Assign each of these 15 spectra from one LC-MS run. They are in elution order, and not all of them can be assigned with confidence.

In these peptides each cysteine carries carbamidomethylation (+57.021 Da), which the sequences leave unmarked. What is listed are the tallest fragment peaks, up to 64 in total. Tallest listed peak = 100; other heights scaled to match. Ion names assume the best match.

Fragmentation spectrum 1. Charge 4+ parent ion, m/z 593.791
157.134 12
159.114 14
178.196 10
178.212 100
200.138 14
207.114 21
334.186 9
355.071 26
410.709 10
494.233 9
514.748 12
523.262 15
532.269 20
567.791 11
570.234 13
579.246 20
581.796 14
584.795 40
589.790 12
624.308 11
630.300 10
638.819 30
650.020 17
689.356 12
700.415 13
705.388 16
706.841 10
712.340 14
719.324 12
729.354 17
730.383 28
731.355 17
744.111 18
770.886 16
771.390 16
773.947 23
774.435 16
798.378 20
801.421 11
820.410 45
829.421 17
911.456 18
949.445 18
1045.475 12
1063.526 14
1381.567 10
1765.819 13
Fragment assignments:
705.388,y6
820.410,y7 +D
410.709,y7++
949.445,y8 +E
829.421,b7
1063.526,b9 +FS
532.269,b9++
581.796,b10++ +V
638.819,b11++ +N
712.340,b12++ +F
523.262,b9-H2O++
630.300,b11-NH3++
Match: KLYHSEAFSVNFEDTEEAKK (fairly confident)
Monoisotopic mass: 2371.1332 Da | Bonds covered: 7 of 19 | Stretches of unproven order: K1-A7, F8-S9, T15-K20

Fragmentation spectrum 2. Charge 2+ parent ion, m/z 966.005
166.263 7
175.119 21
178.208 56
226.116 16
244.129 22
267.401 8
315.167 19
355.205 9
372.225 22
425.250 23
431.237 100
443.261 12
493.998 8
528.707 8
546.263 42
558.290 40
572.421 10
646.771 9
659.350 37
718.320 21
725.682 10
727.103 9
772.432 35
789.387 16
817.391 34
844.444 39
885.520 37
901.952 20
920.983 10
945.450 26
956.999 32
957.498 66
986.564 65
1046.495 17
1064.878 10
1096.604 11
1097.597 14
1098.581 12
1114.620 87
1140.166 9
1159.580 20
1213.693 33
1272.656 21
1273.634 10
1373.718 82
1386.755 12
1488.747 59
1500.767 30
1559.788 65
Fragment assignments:
175.119,y1 +R
431.237,y3 +QQ
546.263,y4 +D
659.350,y5 +L
772.432,y6 +L
885.520,y7 +L
986.564,y8 +T
1114.620,y9 +Q
1213.693,y10 +V
1373.718,y11 +C
1488.747,y12 +D
1559.788,y13 +A
844.444,y14++ +K
901.952,y15++ +D
244.129,b2 +KD
372.225,b3 +K
443.261,b4 +A
558.290,b5 +D
718.320,b6 +C
817.391,b7 +V
945.450,b8 +Q
1046.495,b9 +T
1159.580,b10 +L
1272.656,b11 +L
1500.767,b13 +LD
1096.604,y9-H2O
1097.597,y9-NH3
226.116,b2-H2O
425.250,b4-H2O
956.999,precursor-H2O++
957.498,precursor-NH3++
315.167,int(DKA)
Match: KDKADCVQTLLLDQQR (confident)
Monoisotopic mass: 1929.9942 Da | Bonds covered: 14 of 15 | Stretches of unproven order: none

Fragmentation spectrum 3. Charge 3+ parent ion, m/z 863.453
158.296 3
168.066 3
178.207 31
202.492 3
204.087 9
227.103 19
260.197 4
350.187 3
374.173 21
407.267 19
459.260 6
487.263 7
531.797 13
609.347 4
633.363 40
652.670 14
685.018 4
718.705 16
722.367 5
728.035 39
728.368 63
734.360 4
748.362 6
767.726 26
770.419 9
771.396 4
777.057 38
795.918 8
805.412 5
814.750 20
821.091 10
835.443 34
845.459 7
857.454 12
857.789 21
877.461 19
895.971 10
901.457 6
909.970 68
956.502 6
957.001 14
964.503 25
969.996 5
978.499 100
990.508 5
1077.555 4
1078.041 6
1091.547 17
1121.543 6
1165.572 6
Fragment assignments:
260.197,y2 +LK
407.267,y3 +F
633.363,y5 +PE
770.419,y6 +H
877.461,y15++
990.508,y17++ +PE
609.347,b6
835.443,b8 +PE
531.797,b10++ +AR
795.918,b15++
909.970,b17++ +VE
978.499,b18++ +H
1091.547,b20++ +PE
901.457,b17-NH3++
969.996,b18-NH3++
857.454,precursor-H2O+++
227.103,int(PE)
374.173,int(PEF)
857.789,precursor-H2O+++ 13C
Match: APQGRVPEARPNSMVVEHPEFLK (fairly confident)
Monoisotopic mass: 2587.3329 Da | Bonds covered: 8 of 22 | Stretches of unproven order: A1-V6, P7-E8, A9-R10, P11-V15, V16-E17, P19-E20, L22-K23

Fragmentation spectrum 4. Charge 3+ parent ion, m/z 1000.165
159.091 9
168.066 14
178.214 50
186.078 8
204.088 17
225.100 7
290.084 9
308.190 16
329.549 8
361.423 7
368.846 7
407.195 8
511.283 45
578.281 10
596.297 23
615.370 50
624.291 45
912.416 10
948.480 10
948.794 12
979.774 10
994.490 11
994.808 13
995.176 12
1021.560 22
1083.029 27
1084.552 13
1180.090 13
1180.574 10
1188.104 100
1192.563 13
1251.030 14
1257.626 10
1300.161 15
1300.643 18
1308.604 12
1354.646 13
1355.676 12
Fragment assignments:
615.370,y5
308.190,y5++
1021.560,y9
511.283,y9++
1083.029,y18++
1188.104,y20++ +PL
1300.161,y22++ +SH
624.291,b6
1192.563,b21++
596.297,a6
994.490,precursor-NH3+++
225.100,int(SH)
290.084,int(CE)
407.195,int(PPPD)
159.091,imm(W)
Match: GVGWSHPLPQCEIVKCEPPPDIRNGR (tentative)

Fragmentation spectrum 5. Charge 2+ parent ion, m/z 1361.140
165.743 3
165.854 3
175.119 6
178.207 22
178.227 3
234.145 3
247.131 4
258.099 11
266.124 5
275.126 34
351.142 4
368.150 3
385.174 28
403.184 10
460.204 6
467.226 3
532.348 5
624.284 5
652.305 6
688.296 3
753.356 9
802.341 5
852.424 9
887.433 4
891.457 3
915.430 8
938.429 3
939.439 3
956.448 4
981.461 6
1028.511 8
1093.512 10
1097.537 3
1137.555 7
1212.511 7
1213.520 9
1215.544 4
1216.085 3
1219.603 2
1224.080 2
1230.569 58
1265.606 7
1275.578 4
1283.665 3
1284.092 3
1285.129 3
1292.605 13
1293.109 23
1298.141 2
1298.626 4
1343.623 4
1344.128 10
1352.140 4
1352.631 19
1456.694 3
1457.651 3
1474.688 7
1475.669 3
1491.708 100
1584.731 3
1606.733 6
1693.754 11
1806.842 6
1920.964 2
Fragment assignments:
175.119,y1 +R
467.226,y3 +YE
652.305,y5 +GQ
753.356,y6 +T
852.424,y7 +V
981.461,y8 +E
1137.555,y10 +GV
1265.606,y11 +Q
1491.708,y13 +PE
1606.733,y14 +D
1693.754,y15 +S
1806.842,y16 +L
1224.080,y22++
1292.605,y23++ +H
275.126,b2 +HH
403.184,b3 +Q
460.204,b4 +G
688.296,b6 +PM
802.341,b7 +N
915.430,b8 +L
1028.511,b9 +L
1230.569,b11 +SD
1584.731,b14 +PEQ
1474.688,y13-NH3
1284.092,y23-NH3++
385.174,b3-H2O
1097.537,b10-H2O
247.131,a2
887.433,a8
1352.140,precursor-H2O++
1352.631,precursor-NH3++
266.124,int(HQ)
1293.109,y23++ 13C
Match: HHQGPMNLLSDPEQGVEVTGQYER (confident)
Monoisotopic mass: 2720.2613 Da | Bonds covered: 18 of 23 | Stretches of unproven order: P5-M6, P12-E13, G15-V16, G20-Q21, Y22-E23

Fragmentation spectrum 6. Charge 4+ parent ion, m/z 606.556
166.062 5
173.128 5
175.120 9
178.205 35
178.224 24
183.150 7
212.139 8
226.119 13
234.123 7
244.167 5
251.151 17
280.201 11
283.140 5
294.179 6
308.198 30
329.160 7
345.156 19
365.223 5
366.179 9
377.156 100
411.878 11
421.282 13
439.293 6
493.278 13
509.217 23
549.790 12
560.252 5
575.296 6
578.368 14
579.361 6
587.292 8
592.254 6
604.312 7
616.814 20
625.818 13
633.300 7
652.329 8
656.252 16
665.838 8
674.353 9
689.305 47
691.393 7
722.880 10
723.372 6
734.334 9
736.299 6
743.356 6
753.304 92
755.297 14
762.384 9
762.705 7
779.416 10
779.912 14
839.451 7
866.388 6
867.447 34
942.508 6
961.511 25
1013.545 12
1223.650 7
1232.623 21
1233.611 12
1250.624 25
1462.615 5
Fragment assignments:
175.120,y1 +R
509.217,y4 +SCS
656.252,y5 +M(ox)
753.304,y6 +P
377.156,y6++
866.388,y7 +L
587.292,y10++ +PPL
366.179,b3 +DHL
329.160,b6++ +HGP
867.447,b8 +PL
575.296,b11++ +PQG
1250.624,b12 +T
625.818,b12++
674.353,b13++ +P
722.880,b14++ +P
779.416,b15++ +L
592.254,y5-CH4SO
689.305,y6-CH4SO
345.156,y6-CH4SO++
1232.623,b12-H2O
1233.611,b12-NH3
616.814,b12-H2O++
665.838,b13-NH3++
839.451,a8
226.119,int(PQ)
251.151,int(HL)
283.140,int(PQG)
308.198,int(PPL)
365.223,int(GPPL)
421.282,int(PPLL)
493.278,int(PLPQG)
779.912,b15++ 13C
Match: DHLHGPPLPQGTPPLLPM(ox)SCSR (confident)
Monoisotopic mass: 2422.1886 Da | Bonds covered: 12 of 21 | Stretches of unproven order: D1-L3, H4-P6, P7-L8, P9-G11, S19-S21

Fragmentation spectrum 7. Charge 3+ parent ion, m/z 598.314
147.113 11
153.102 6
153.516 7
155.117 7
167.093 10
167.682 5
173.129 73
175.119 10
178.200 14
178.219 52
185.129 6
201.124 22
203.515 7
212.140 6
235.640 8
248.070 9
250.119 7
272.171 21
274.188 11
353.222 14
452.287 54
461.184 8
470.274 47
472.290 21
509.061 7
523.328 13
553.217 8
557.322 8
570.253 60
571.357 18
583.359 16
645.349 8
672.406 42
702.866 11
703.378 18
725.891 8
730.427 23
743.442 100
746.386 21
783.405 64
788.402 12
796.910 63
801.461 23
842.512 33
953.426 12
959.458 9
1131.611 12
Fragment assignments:
175.119,y1 +R
272.171,y2 +P
470.274,y4 +PT
235.640,y4++
583.359,y5 +L
730.427,y6 +F
801.461,y7 +A
1131.611,y10 +DSK
702.866,y12++ +CL
746.386,y13++ +S
796.910,y14++ +T
201.124,b2 +SL
788.402,y14-NH3++
173.129,a2
Match: SLTSCLDSKAFLPTPR (confident)
Monoisotopic mass: 1791.9189 Da | Bonds covered: 10 of 15 | Stretches of unproven order: S1-L2, C5-L6, D7-K9, P13-T14

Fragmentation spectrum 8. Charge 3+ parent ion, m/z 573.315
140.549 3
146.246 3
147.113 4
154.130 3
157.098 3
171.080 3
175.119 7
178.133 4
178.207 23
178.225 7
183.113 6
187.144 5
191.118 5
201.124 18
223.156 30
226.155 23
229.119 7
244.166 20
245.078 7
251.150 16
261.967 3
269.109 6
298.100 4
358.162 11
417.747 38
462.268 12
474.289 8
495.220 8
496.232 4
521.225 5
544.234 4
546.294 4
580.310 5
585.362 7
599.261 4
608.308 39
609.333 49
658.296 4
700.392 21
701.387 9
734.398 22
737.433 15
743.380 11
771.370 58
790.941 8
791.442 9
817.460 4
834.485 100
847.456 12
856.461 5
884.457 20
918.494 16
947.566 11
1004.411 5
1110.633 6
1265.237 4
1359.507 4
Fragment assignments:
175.119,y1 +R
462.268,y4 +SLS
609.333,y5 +F
737.433,y6 +K
834.485,y7 +P
417.747,y7++
947.566,y8 +L
474.289,y8++
1110.633,y9 +Y
734.398,y12++ +DEL
790.941,y13++ +I
251.150,b2 +HI
495.220,b4 +DE
608.308,b5 +L
771.370,b6 +Y
884.457,b7 +L
817.460,y7-NH3
546.294,b9-H2O++
223.156,a2
580.310,a5
856.461,a7
183.113,int(SL-H2O)
201.124,int(SL)
226.155,int(PK)
229.119,int(ID)
245.078,int(DE)
358.162,int(IDE)
521.225,int(DELY)
791.442,y13++ 13C
Match: HIDELYLPKFSLSR (confident)
Monoisotopic mass: 1716.9199 Da | Bonds covered: 10 of 13 | Stretches of unproven order: D3-E4, S11-S13

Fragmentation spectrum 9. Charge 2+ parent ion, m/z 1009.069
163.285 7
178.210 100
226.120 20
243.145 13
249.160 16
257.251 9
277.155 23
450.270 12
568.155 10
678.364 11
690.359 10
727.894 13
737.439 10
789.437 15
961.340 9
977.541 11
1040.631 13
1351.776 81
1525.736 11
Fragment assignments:
450.270,y4
1040.631,y10
1351.776,y13 +PVD
277.155,b2 +YI
678.364,b12++
727.894,b13++ +V
249.160,a2
243.145,int(NK)
Match: YIFNKPVDGHALVIFGVK (fairly confident)
Monoisotopic mass: 2016.1197 Da | Bonds covered: 6 of 17 | Stretches of unproven order: Y1-I2, F3-K5, P6-D8, G9-L12, F15-K18

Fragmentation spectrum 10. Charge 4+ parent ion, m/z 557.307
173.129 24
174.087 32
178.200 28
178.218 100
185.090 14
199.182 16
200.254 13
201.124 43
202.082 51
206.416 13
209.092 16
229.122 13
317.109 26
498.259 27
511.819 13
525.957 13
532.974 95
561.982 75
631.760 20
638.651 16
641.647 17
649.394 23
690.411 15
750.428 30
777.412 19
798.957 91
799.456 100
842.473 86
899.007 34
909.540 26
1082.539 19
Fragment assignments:
498.259,y3 +HWR
909.540,y7
511.819,y8++ +I
649.394,y10++ +FK
750.428,y12++ +SD
798.957,y13++ +P
532.974,y13+++
842.473,y14++ +S
561.982,y14+++
899.007,y15++ +L
202.082,b2 +NS
317.109,b3 +D
174.087,a2
173.129,int(LS-CO)
201.124,int(LS)
799.456,y13++ 13C
Match: NSDLLSPSDFKIILGKHWR (confident)
Monoisotopic mass: 2225.1957 Da | Bonds covered: 10 of 18 | Stretches of unproven order: N1-S2, S8-D9, F10-K11, I13-K16, H17-R19

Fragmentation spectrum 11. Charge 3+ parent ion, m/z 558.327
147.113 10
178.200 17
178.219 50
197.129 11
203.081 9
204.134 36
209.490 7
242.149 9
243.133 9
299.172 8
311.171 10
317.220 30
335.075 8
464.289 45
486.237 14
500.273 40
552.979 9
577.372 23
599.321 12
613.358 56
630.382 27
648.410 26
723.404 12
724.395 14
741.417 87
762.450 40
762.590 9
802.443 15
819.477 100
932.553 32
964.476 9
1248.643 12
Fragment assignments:
147.113,y1 +K
204.134,y2 +G
317.220,y3 +I
464.289,y4 +F
577.372,y5 +L
648.410,y6 +A
762.450,y7 +N
819.477,y8 +G
932.553,y9 +I
500.273,b4
613.358,b5 +L
741.417,b6 +Q
802.443,y8-NH3
723.404,b6-H2O
724.395,b6-NH3
242.149,int(LQ)
243.133,int(EL)
299.172,int(QIG)
Match: KELELQIGNALFIGK (confident)
Monoisotopic mass: 1671.9560 Da | Bonds covered: 11 of 14 | Stretches of unproven order: K1-E4

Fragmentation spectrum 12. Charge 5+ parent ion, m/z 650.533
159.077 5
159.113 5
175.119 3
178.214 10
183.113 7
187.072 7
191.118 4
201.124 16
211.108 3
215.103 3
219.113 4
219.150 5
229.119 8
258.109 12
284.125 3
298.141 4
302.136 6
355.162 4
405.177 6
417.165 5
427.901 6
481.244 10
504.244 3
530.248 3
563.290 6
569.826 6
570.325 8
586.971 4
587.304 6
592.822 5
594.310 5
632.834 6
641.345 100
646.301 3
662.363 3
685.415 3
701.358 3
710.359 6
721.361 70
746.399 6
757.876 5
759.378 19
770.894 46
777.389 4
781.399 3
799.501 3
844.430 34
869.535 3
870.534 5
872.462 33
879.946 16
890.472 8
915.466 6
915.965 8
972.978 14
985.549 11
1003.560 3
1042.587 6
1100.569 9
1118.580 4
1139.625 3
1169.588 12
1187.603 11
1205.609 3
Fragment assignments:
175.119,y1 +R
592.822,y11++
641.345,y12++ +P
427.901,y12+++
721.361,y13++ +C
481.244,y13+++
770.894,y14++ +V
844.430,y15++ +F
563.290,y15+++
879.946,y16++ +A
586.971,y16+++
915.466,y17++ +A
972.978,y18++ +D
229.119,b2 +EV
777.389,b8
890.472,b9 +I
1003.560,b10 +L
1118.580,b11 +D
1205.609,b12 +S
710.359,b14++ +VD
781.399,b16++ +AA
632.834,y12-NH3++
211.108,b2-H2O
355.162,b4-H2O
646.301,b7-H2O
759.378,b8-H2O
872.462,b9-H2O
985.549,b10-H2O
1100.569,b11-H2O
1187.603,b12-H2O
594.310,b12-H2O++
701.358,b14-H2O++
201.124,a2
159.077,int(DA-CO)
187.072,int(DA)
191.118,int(AF-CO)
215.103,int(VD)
219.113,int(AF)
258.109,int(DAA)
284.125,int(DSV-H2O)
302.136,int(DSV)
405.177,int(DAAF)
417.165,int(DSVD)
587.304,y16+++ 13C
915.965,y17++ 13C
Match: EVGSPHGIILDSVDAAFVCPGSSRLHIMAGR (confident)
Monoisotopic mass: 3247.6230 Da | Bonds covered: 15 of 30 | Stretches of unproven order: E1-V2, G3-I8, G21-G30

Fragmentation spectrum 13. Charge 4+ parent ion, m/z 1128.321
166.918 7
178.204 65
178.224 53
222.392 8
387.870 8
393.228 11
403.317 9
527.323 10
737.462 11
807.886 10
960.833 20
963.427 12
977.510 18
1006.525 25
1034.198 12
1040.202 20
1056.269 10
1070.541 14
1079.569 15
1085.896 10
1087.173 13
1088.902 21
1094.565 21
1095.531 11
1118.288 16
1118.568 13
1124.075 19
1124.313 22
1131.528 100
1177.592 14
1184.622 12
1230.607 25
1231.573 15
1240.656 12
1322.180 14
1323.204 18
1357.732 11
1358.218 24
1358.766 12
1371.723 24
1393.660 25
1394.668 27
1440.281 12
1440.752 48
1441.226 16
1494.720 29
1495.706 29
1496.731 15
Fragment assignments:
393.228,y3 +FAR
963.427,y8
1131.528,y10 +PA
1230.607,y11 +V
1393.660,y12 +Y
1494.720,y13 +T
1240.656,b22++
1322.180,b23++ +Y
1371.723,b24++ +V
807.886,y14-NH3++
1124.075,precursor-NH3++++
1394.668,y12 13C
Match: CRWGAAPYQGRPTPLQLPLGFLYVHHTYVPAPPCTDFAR (tentative)

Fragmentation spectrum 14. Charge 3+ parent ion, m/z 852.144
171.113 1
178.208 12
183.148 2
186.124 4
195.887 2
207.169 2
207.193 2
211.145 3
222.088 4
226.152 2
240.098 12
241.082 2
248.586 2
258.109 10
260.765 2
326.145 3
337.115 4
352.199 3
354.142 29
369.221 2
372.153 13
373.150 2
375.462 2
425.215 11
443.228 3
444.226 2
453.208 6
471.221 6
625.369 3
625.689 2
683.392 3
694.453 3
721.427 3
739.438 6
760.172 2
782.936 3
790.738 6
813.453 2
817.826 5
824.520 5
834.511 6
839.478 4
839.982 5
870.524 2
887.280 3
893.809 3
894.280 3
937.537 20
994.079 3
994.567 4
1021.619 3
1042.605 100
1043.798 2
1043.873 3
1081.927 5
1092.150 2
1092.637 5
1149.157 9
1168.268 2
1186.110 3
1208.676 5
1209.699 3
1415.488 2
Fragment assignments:
369.221,y3 +PPR
1208.676,y11
782.936,y14++ +AER
839.478,y15++ +L
937.537,y17++ +PV
994.079,y18++ +L
1042.605,y19++ +P
1092.150,y20++ +V
1149.157,y21++ +N
258.109,b2 +EQ
372.153,b3 +N
471.221,b4 +V
352.199,y3-NH3
240.098,b2-H2O
241.082,b2-NH3
354.142,b3-H2O
453.208,b4-H2O
443.228,a4
183.148,int(PL-CO)
211.145,int(PL)
839.982,y15++ 13C
Match: EQNVPLPVLAERPPNVSVFVPPR (fairly confident)
Monoisotopic mass: 2553.4067 Da | Bonds covered: 9 of 22 | Stretches of unproven order: E1-Q2, P7-V8, A10-R12, P13-V20, P21-R23

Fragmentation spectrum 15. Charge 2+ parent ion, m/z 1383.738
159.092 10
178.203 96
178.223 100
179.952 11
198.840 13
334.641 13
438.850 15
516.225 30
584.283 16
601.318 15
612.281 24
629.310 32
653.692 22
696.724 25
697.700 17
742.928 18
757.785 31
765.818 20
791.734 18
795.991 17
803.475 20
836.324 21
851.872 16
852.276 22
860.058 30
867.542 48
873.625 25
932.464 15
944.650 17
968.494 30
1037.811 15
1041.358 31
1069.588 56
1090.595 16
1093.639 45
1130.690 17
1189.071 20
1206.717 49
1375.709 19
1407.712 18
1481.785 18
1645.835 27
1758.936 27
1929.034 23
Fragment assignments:
867.542,y7
1093.639,y9 +PE
1206.717,y10 +L
1481.785,y12 +CD
1069.588,y18++
516.225,b5
629.310,b6 +I
612.281,b6-NH3
159.092,imm(W)
Match: SAGWNIPIGLLYCDLPEPRKPLEK (fairly confident)
Monoisotopic mass: 2765.4575 Da | Bonds covered: 6 of 23 | Stretches of unproven order: S1-N5, P7-Y12, C13-D14, P16-E17, P18-K24

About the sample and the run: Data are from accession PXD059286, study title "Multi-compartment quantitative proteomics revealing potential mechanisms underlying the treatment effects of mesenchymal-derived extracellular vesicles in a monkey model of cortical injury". Species sampled: Macaca mulatta. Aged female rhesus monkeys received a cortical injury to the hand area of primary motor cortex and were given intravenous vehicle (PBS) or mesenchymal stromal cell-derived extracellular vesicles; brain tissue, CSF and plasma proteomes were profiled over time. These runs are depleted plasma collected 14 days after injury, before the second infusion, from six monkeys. Conditions of this sample: material: depleted plasma; health: cortical injury of primary motor cortex; time: 14 days after injury (before second infusion). Digested with trypsin. Fragmentation was carried out by HCD, with Orbitrap Fusion Lumos as the instrument.